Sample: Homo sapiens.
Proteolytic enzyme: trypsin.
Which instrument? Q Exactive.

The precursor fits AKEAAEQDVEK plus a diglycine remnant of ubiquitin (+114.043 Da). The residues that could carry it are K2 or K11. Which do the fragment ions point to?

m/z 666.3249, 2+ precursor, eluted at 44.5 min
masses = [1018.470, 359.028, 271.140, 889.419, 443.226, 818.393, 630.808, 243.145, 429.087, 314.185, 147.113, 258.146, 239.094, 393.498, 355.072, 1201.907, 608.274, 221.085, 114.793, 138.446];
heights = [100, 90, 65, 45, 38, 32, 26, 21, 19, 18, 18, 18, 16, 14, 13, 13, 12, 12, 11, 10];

Compatible with b3 at 443.226, y8 at 889.419 and y9 at 1018.470: K2. Not compatible: K11. The location is K2: AK(+114.04)EAAEQDVEK.

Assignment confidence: almost certain
Interpreted peaks: y1 (147.11); y2-H2O (258.15); b2 (314.19); b3 (443.23); y10^2+ (630.81); y7 (818.39); y8 (889.42); y9 (1018.47)